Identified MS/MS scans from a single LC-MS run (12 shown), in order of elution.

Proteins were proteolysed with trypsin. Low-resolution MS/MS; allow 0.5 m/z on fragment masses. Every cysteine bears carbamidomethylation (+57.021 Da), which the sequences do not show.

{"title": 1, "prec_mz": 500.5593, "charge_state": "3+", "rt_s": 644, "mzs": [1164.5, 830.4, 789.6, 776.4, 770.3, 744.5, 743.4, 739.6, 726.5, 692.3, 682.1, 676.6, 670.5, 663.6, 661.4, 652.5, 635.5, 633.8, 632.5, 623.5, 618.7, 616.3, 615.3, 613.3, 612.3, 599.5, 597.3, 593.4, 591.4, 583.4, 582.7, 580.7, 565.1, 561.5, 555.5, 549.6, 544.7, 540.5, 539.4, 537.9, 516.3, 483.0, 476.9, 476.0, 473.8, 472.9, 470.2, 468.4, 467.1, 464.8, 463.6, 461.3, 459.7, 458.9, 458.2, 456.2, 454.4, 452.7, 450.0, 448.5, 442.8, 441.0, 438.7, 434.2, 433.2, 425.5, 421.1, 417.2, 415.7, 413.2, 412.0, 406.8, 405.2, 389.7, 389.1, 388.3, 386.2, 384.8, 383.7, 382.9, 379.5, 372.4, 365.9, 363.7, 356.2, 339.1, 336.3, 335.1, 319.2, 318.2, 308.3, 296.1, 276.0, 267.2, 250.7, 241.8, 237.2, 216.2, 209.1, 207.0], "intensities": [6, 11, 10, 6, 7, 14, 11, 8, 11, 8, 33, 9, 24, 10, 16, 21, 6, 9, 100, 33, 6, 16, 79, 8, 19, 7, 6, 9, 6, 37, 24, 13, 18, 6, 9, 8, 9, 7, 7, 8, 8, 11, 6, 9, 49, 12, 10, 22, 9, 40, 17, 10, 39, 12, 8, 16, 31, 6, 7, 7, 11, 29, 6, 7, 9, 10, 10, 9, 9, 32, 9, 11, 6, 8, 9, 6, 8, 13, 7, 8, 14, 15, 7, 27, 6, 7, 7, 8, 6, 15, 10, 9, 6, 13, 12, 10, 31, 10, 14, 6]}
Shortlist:
1. HVVSCSSQDSTHR	very strong, 99%
Modifications: only the fixed ones
Calculated mass: 1498.6583 Da
Precursor mass error: -1.5 ppm
Fragment annotation: 209.1: a2, 237.2: b2, 250.7: y4++, 308.3: a3 or y5++, 318.2: b3-H2O, 372.4: y6++, 379.5: b7++, 405.2: b4-H2O, 413.2: y3, 415.7: y7++, 459.7: y8++, 539.4: y9++, 582.7: y10++, 597.3: y5-H2O, 615.3: y5, 616.3: y5 13C, 632.5: y11++, 663.6: b12++, 682.1: y12++, 743.4: y6, 830.4: y7, 1164.5: y10

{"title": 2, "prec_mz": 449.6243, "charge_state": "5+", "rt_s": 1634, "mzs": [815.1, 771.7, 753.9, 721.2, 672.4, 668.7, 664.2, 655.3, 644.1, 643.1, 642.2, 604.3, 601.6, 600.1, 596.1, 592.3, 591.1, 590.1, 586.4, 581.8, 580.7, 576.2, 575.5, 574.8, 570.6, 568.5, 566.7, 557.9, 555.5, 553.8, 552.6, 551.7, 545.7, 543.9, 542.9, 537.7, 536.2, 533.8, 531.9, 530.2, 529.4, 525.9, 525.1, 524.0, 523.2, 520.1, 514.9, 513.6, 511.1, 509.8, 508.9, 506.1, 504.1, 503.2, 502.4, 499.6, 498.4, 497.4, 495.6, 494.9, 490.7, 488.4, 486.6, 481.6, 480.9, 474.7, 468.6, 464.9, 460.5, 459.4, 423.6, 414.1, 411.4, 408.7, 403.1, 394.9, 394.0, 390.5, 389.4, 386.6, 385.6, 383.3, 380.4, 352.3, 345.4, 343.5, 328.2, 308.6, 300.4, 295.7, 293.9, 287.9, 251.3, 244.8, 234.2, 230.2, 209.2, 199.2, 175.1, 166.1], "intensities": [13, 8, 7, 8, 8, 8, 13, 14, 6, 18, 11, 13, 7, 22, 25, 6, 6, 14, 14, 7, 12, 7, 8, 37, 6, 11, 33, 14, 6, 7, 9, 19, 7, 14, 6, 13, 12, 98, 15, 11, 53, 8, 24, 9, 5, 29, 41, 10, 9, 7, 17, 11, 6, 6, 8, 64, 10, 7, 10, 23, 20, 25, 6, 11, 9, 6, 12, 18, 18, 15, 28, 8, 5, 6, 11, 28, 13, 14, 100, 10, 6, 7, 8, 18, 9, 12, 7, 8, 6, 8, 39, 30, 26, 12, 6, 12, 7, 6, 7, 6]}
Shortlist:
1. LHAHDETNQCHIGDKVTIR	very strong, 99%
Modifications: only the fixed ones
Calculated mass: 2243.0865 Da
Precursor mass error: -0.6 ppm
Fragment annotation: 175.1: y1, 230.2: b4++, 251.3: b2, 287.9: b5++, 352.3: b6++, 389.4: y3, 390.5: y3 13C, 459.4: b4, 488.4: y4, 514.9: y13+++ or b9-H2O++, 520.1: y9++, 524.0: b9++, 600.1: y10++, 664.2: y11++, 672.4: b11++, 721.2: y12++, 771.7: y13++, 815.1: b14++

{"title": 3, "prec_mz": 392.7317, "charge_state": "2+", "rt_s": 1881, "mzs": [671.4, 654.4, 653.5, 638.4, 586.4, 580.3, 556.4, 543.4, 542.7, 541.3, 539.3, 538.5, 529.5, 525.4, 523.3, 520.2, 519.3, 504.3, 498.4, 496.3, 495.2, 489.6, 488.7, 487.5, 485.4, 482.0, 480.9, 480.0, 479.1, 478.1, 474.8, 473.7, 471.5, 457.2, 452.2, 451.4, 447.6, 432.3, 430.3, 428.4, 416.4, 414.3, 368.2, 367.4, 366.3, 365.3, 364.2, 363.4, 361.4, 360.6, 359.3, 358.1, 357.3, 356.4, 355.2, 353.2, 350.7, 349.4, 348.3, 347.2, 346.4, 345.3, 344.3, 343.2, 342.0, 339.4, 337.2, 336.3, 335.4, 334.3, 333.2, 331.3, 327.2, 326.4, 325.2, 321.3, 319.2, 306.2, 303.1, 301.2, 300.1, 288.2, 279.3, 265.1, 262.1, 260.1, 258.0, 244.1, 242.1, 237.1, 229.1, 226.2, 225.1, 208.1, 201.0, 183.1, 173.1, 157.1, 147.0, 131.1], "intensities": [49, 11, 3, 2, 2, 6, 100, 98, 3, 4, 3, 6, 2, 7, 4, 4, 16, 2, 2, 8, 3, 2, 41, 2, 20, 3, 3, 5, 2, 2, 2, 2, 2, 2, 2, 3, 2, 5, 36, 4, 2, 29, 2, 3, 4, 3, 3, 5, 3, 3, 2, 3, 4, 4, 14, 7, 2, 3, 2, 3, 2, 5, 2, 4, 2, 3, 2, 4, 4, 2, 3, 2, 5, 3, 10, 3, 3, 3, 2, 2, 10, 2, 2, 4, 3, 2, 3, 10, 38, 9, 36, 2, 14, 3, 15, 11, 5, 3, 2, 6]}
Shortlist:
1. IDAAGLPK	very strong, 98%
Modifications: none
Calculated mass: 783.4491 Da
Precursor mass error: -0.3 ppm
Fragment annotation: 147.0: y1, 201.0: a2, 229.1: b2, 244.1: y2, 300.1: b3, 353.2: b4-H2O, 357.3: y3, 414.3: y4, 485.4: y5, 523.3: b6-H2O, 541.3: b6, 556.4: y6, 638.4: b7, 654.4: y7-NH3, 671.4: y7

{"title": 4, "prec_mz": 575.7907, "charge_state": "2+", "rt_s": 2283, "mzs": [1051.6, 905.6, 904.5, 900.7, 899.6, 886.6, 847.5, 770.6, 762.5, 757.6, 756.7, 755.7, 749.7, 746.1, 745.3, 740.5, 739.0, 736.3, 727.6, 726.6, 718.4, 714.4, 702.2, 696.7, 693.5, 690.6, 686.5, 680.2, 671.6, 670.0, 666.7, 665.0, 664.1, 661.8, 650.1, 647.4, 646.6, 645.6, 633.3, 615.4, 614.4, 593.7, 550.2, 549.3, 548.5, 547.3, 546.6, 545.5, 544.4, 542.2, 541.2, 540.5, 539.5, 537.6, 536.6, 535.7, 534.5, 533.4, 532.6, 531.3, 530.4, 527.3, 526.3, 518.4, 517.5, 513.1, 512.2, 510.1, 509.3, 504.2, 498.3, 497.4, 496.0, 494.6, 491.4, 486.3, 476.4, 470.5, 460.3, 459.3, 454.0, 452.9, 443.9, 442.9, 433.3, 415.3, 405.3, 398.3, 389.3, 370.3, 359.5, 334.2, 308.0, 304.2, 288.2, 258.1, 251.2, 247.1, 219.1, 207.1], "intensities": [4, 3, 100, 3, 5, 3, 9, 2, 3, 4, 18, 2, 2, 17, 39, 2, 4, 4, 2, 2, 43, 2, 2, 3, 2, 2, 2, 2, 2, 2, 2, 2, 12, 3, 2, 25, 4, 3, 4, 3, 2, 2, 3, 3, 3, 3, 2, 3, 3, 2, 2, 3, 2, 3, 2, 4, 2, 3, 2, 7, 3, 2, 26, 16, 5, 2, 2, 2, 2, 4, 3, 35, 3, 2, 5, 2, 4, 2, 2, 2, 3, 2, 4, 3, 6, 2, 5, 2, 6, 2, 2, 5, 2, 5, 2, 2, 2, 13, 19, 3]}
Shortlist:
1. VFGEAEETIR	very strong, 99%
Modifications: none
Calculated mass: 1149.5666 Da
Precursor mass error: +0.2 ppm
Fragment annotation: 219.1: a2, 247.1: b2, 288.2: y2, 304.2: b3, 389.3: y3, 405.3: a4, 433.3: b4, 486.3: b5-H2O, 518.4: y4, 526.3: y9++, 615.4: b6-H2O, 633.3: b6, 647.4: y5, 718.4: y6, 762.5: b7, 847.5: y7, 886.6: y8-H2O, 904.5: y8, 905.6: y8 13C, 1051.6: y9

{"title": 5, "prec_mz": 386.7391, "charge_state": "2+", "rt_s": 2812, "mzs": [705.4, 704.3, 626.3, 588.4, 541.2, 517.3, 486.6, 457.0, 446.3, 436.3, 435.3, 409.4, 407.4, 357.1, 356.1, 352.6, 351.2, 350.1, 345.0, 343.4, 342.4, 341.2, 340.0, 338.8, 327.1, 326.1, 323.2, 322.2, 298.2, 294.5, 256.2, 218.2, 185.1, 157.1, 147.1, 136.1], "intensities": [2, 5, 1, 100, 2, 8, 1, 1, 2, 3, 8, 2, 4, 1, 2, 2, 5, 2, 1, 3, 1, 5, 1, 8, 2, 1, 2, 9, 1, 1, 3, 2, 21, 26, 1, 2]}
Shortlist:
1. ALAAWLK	very strong, 99%
Modifications: none
Calculated mass: 771.4643 Da
Precursor mass error: -0.9 ppm
Fragment annotation: 157.1: a2, 185.1: b2, 256.2: b3, 351.2: y6++, 517.3: y4, 588.4: y5

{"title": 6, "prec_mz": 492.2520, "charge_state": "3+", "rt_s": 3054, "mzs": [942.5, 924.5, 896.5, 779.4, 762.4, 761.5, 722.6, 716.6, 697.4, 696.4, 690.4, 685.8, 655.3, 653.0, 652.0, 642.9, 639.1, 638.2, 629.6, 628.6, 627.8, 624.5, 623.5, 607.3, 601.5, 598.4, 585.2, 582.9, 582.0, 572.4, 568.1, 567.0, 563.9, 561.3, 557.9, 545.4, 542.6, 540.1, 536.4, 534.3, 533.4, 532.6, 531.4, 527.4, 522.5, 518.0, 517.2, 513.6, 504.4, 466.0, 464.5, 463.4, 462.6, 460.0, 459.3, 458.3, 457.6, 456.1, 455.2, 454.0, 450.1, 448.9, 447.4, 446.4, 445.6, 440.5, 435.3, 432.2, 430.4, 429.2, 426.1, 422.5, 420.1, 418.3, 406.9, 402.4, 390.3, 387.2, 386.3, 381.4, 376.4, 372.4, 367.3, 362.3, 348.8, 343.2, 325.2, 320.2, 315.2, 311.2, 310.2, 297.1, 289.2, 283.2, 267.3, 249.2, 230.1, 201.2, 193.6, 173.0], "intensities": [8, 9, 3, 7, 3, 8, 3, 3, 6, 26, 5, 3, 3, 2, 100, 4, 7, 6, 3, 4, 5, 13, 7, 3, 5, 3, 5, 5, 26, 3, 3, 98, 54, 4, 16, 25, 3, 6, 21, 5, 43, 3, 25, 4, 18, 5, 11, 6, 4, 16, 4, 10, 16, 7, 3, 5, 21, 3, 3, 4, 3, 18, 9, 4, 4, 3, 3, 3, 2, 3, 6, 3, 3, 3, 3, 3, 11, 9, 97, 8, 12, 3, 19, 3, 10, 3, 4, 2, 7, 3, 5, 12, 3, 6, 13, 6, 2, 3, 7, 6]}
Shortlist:
1. GDGLVHSLYFPNR	very strong, 99%
Modifications: none
Calculated mass: 1473.7365 Da
Precursor mass error: -1.6 ppm
Fragment annotation: 173.0: b2, 230.1: b3, 267.3: y4++, 289.2: y2, 343.2: b4, 348.8: y5++, 386.3: y3, 387.2: y3 13C, 390.3: b8++, 448.9: y7++, 517.2: y8++, 533.4: y4, 534.3: y4 13C, 536.4: b10-H2O++, 545.4: b10++, 557.9: y9-H2O++, 567.0: y9++, 652.0: y11++, 696.4: y5, 697.4: y5 13C, 779.4: b8, 896.5: y7, 924.5: b9-H2O, 942.5: b9

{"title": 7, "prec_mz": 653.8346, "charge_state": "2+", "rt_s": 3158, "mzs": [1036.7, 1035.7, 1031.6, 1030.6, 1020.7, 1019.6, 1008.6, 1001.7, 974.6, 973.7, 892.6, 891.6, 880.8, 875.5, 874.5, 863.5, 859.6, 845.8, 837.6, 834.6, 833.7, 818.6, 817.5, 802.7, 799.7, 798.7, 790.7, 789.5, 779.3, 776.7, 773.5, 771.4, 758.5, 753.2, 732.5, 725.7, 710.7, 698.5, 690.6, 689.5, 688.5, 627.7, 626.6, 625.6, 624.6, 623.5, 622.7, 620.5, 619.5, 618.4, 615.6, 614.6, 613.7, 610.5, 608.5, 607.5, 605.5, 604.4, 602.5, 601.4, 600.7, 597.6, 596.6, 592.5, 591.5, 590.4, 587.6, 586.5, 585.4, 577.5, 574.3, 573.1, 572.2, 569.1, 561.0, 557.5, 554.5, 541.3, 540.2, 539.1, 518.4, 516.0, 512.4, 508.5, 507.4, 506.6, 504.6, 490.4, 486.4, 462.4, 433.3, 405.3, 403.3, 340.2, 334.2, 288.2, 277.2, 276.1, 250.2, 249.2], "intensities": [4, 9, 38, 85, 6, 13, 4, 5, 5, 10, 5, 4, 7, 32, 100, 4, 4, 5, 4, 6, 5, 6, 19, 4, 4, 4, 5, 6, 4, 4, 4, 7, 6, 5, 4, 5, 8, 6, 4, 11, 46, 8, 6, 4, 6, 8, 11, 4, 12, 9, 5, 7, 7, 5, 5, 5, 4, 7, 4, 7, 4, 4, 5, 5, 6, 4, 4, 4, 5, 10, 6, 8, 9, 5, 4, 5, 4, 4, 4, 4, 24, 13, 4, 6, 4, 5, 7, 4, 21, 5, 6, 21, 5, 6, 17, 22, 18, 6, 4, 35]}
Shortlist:
1. YIGVGEGIDDLR	very strong, 99%
Modifications: none
Calculated mass: 1305.6565 Da
Precursor mass error: -1.4 ppm
Fragment annotation: 249.2: a2, 277.2: b2, 288.2: y2, 334.2: b3, 403.3: y3, 405.3: a4, 433.3: b4, 462.4: a5, 490.4: b5, 516.0: y10++, 518.4: y4, 601.4: b6-H2O, 619.5: b6, 620.5: b6 13C, 688.5: y6, 689.5: y6 13C, 789.5: b8, 817.5: y7, 818.6: y7 13C, 874.5: y8, 875.5: y8 13C, 973.7: y9, 974.6: y9 13C, 1001.7: b10-H2O, 1019.6: b10, 1020.7: b10 13C, 1030.6: y10, 1031.6: y10 13C

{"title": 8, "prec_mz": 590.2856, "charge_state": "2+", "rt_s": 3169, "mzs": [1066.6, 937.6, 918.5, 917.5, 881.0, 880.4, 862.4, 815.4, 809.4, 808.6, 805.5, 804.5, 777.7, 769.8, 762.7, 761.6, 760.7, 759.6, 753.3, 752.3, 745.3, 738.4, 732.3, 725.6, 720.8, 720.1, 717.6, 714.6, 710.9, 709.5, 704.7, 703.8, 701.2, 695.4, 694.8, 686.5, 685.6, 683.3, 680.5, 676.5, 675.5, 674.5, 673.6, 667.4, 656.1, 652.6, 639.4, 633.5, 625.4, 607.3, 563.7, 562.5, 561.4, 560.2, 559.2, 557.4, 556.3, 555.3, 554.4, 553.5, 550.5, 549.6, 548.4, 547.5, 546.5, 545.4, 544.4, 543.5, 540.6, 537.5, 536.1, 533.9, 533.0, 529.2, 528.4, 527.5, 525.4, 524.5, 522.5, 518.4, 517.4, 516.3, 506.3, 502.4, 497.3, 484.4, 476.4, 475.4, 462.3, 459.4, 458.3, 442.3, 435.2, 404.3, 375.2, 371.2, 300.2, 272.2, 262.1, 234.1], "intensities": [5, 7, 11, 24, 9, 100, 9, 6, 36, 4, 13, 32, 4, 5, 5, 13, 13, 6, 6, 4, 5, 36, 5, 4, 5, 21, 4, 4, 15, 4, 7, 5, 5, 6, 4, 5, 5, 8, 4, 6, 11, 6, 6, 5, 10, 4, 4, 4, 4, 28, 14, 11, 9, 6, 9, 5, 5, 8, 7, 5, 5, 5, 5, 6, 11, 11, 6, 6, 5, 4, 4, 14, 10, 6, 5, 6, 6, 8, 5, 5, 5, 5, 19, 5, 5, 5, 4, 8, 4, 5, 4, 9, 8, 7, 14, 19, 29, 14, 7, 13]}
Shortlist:
1. IWAAMTAMER	very strong, 99%
Modifications: none
Calculated mass: 1178.5576 Da
Precursor mass error: -0.8 ppm
Fragment annotation: 272.2: a2, 300.2: b2, 371.2: b3, 435.2: y3, 442.3: b4, 506.3: y4, 533.9: y9++, 545.4: a5, 555.3: b5-H2O, 607.3: y5, 674.5: b6, 738.4: y6, 745.3: b7, 809.4: y7, 862.4: y8-H2O, 880.4: y8, 1066.6: y9

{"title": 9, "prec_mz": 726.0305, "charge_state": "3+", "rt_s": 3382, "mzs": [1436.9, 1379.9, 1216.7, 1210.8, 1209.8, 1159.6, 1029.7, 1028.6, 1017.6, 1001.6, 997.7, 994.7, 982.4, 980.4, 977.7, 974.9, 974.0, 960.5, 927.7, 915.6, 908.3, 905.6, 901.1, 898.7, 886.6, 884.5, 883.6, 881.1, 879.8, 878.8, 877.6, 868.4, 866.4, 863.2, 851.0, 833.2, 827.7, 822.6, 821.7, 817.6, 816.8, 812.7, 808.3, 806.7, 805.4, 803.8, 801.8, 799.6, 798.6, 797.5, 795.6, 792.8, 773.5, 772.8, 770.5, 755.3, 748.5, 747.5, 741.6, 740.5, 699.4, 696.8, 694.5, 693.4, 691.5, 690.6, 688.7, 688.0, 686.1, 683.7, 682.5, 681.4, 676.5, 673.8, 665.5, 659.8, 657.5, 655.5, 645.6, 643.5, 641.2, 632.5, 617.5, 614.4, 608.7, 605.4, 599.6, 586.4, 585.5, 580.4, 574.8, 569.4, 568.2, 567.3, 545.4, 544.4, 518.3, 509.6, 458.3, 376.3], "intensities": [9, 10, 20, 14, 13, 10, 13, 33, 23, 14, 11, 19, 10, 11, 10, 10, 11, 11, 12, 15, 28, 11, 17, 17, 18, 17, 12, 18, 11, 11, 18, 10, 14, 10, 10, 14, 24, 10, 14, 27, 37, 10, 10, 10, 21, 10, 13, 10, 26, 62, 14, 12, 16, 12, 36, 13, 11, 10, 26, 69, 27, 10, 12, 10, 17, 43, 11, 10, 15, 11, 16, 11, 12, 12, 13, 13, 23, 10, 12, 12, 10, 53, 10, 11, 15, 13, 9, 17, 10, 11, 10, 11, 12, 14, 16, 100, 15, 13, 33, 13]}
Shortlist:
1. SM(ox)AVAGVDPAIMGYGPVPATQK	very strong, 99%
Modifications: oxidation on M2
Calculated mass: 2175.0704 Da
Precursor mass error: -0.3 ppm
Fragment annotation: 376.3: y3, 458.3: b10++ or b5-H2O, 544.4: y5, 545.4: y5 13C, 574.8: y11++, 580.4: b12++, 614.4: b7-H2O, 632.5: b7, 643.5: y6, 690.6: b14++, 740.5: y7, 741.6: y7 13C, 747.5: b8, 797.5: y8, 798.6: y8 13C, 816.8: b17++, 851.0: y17++, 886.6: y18++, 901.1: b19++, 915.6: b10, 960.5: y9, 1017.6: y10, 1028.6: b11, 1029.7: b11 13C, 1159.6: b12, 1216.7: b13

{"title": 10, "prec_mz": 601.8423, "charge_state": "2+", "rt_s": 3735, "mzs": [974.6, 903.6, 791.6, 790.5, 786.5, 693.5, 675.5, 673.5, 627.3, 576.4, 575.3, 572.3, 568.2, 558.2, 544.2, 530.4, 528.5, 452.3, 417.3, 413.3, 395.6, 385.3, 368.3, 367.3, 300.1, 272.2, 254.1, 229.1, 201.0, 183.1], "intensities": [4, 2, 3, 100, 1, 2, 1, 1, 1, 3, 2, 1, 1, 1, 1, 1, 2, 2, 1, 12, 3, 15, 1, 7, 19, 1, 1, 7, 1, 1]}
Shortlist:
1. LDAIPYLIER	very strong, 99%
Modifications: none
Calculated mass: 1201.6707 Da
Precursor mass error: -0.5 ppm
Fragment annotation: 229.1: b2, 300.1: b3, 385.3: a4, 395.6: y6++, 413.3: b4, 417.3: y3, 530.4: y4, 786.5: b7, 790.5: y6, 791.6: y6 13C, 903.6: y7, 974.6: y8

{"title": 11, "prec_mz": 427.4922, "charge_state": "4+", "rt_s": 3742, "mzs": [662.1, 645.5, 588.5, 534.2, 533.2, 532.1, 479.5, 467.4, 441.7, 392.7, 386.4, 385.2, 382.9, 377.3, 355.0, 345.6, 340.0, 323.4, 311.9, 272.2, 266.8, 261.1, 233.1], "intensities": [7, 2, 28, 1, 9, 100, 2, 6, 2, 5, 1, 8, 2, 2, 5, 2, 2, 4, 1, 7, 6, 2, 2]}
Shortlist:
1. LRHPSGVWELFIPR	strong, 90%
Modifications: none
Calculated mass: 1705.9416 Da
Precursor mass error: -1.1 ppm
Fragment annotation: 266.8: y4++, 272.2: y2, 323.4: y5++, 385.2: y3, 386.4: y3 13C, 392.7: b10+++, 467.4: b8++, 532.1: b9++ or y13+++, 588.5: b10++, 662.1: b11++

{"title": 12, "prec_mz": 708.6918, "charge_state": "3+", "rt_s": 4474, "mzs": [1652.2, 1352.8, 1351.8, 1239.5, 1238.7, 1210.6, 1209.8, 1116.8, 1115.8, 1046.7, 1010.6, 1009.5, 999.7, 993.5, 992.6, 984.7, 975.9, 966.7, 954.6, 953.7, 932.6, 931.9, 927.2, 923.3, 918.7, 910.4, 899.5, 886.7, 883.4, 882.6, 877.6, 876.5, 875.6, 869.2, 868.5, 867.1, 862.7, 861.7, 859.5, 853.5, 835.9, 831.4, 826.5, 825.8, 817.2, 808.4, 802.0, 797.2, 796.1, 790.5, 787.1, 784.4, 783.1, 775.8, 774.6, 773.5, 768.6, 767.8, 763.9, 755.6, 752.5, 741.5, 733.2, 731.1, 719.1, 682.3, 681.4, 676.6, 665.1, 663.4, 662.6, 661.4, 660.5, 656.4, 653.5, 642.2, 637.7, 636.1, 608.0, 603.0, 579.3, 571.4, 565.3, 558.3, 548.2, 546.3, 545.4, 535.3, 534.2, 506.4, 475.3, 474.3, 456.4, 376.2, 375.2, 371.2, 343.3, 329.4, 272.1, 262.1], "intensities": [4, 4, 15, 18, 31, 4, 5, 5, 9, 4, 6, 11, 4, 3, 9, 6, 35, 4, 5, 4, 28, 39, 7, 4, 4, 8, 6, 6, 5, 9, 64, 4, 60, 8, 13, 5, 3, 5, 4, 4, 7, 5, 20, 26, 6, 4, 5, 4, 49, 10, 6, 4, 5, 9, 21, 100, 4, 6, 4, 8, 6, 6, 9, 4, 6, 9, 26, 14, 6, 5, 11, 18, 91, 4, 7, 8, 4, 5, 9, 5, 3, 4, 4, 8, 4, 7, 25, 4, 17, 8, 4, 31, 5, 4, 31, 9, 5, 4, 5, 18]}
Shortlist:
1. GVDVYFDNVGGDILDAVLSR	very strong, 99%
Modifications: none
Calculated mass: 2123.0535 Da
Precursor mass error: +0.0 ppm
Fragment annotation: 262.1: y2, 272.1: b3, 371.2: b4, 375.2: y3, 376.2: y3 13C, 474.3: y4, 475.3: y4 13C, 534.2: b5, 535.3: b5 13C, 545.4: y5, 546.3: y5 13C, 558.3: y11++, 608.0: y12++, 660.5: y6, 661.4: y6 13C, 665.1: y13++, 676.6: b13++, 681.4: b6, 682.3: b6 13C, 733.2: b14++, 773.5: y7, 774.6: y7 13C, 790.5: b15++, 796.1: y15++, 825.8: b16++, 868.5: y16-H2O++ or y8-H2O, 875.6: b17++, 877.6: y16++, 886.7: y8, 910.4: b8, 927.2: y17++, 931.9: b18++, 975.9: b19++, 1009.5: b9, 1010.6: b9 13C, 1115.8: y11, 1116.8: y11 13C, 1238.7: b12, 1239.5: b12 13C